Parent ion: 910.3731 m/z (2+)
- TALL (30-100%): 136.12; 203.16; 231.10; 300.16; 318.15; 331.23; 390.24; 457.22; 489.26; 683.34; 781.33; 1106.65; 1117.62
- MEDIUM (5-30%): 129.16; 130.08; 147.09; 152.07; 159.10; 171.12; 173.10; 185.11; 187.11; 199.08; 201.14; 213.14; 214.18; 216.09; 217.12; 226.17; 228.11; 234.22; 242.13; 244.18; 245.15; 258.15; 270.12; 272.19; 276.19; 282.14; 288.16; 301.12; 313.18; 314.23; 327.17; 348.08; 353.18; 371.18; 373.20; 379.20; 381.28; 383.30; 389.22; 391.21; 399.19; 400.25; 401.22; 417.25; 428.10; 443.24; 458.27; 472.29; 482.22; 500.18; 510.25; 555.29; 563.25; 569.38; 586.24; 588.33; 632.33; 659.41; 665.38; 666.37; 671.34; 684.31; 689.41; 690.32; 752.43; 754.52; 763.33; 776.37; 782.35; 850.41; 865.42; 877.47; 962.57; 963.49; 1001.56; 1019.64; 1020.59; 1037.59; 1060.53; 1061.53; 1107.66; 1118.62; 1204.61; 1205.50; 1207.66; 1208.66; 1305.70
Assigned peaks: 300.16 b3-H2O; 231.10 b2; 203.16 a2; 318.15 b3; 683.34 y7-H3PO4; 457.22 y5-H3PO4; 331.23 y3; 781.33 y7; 1117.62 y11-H3PO4; 147.09 y1; 399.19 b4-H2O; 129.16 y1-H2O; 850.41 y8-H3PO4; 555.29 y5; 684.31 y6; 1060.53 y10-H3PO4; 217.12 y2-NH3; 1204.61 y12-H3PO4; 500.18 b5-H2O; 314.23 y3-NH3; 1205.50 y12-H3PO4+i; 313.18 y3-H2O; 782.35 y7+i; 586.24 y6-H3PO4; 389.22 a4; 458.27 y5-H3PO4+i; 417.25 b4; 234.22 y2; 1118.62 y11-H3PO4+i; 213.14 b2-H2O; 763.33 y7-H2O
Candidate sequences: {"TESVTSGPLS(ph)PEGS(ph)PSK": "98%"}
Elemental formula: C69H116N18O35P2
Theoretical neutral mass: 1818.7326 Da
Bond coverage: 9 of 16
From protein: Beta-adducin (Add2, Q9QYB8)
Location: 683-699
Species: Mus musculus
Precursor neutral mass: 1818.732 Da
Residues the ladder does not order: T1-E2, T5-S10, G13-S14

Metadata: This one is from Mus musculus. Instrument of acquisition: Orbitrap Fusion Lumos. Fragments were measured at unit resolution, so match them within 0.5 m/z.